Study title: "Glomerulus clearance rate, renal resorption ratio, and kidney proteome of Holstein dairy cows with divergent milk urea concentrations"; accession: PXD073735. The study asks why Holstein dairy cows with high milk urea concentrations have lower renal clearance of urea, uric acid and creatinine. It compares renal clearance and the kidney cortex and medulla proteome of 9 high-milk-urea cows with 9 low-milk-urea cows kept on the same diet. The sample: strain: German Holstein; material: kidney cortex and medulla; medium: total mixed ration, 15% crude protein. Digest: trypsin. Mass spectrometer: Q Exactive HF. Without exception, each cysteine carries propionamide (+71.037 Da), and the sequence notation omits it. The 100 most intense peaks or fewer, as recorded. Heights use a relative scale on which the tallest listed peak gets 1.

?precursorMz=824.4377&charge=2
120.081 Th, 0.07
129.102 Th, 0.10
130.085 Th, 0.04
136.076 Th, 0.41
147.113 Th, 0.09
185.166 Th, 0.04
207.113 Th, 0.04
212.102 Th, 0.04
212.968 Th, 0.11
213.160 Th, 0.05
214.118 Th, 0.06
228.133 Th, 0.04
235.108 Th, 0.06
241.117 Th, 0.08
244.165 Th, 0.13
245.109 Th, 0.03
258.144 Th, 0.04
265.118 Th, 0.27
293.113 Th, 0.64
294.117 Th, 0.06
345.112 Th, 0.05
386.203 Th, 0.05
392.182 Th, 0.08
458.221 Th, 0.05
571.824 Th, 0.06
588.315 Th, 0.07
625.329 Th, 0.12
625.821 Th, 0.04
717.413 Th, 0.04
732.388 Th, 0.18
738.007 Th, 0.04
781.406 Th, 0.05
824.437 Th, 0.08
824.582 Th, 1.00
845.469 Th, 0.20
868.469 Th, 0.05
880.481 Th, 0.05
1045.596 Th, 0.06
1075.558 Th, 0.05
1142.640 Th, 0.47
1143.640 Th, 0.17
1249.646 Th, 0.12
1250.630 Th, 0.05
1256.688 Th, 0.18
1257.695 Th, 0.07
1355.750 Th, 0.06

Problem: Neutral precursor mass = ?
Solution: Mass (neutral) 1646.861 Da, computed as (m/z − 1.00728) × 2.

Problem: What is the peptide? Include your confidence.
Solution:
  YEVNPSLISQLEQK, probability 90%

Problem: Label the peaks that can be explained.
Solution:
m/z 129.10: y1-H2O
m/z 130.09: y1-NH3
m/z 136.08: imm(Y)
m/z 147.11: y1
m/z 212.10: NP internal
m/z 214.12: VN internal
m/z 258.14: y2-NH3
m/z 265.12: a2
m/z 293.11: b2
m/z 294.12: b2 M+1
m/z 386.20: y3-H2O
m/z 392.18: b3
m/z 458.22: SQLE internal
m/z 571.82: y10 2+
m/z 732.39: y6
m/z 824.44: precursor 2+
m/z 845.47: y7
m/z 1045.60: y9
m/z 1142.64: y10
m/z 1143.64: y10 M+1
m/z 1256.69: y11
m/z 1257.70: y11 M+1
m/z 1355.75: y12

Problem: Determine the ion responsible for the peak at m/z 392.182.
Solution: m/z 392.182: b3, the first 3 residues (YEV), charge 1+.

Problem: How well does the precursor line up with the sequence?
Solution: That is an error of +5.6 ppm, since the calculated m/z is 824.4331.